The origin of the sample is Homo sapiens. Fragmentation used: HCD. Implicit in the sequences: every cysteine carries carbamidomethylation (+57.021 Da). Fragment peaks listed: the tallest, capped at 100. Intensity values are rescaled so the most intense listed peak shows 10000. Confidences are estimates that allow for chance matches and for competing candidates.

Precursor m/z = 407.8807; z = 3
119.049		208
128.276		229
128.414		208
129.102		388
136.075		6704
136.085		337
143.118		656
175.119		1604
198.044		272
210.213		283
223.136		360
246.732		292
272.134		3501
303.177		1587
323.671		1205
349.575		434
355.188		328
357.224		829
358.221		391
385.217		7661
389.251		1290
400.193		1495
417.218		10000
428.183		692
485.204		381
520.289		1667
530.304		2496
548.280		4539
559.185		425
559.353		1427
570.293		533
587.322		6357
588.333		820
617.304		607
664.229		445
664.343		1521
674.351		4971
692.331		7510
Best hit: RDLYSGLNQR (confidence 99%)
Mods: none | Chemical formula: C51H84N18O17 | Theoretical neutral mass: 1220.6262 Da | Error: -4.8 ppm | From protein: T-cell surface glycoprotein CD3 epsilon chain (CD3E, P07766) | Position in protein: 196-205 | Measured neutral mass: 1220.620 Da
Peak labels: [(175.119, "y1"), (303.177, "y2"), (417.218, "y3"), (530.304, "y4"), (587.322, "y5"), (674.351, "y6"), (272.134, "b2"), (385.217, "b3"), (548.280, "b4"), (692.331, "b6"), (400.193, "y3-NH3"), (570.293, "y5-NH3"), (617.304, "b5-H2O"), (357.224, "a3"), (136.075, "immonium Y")]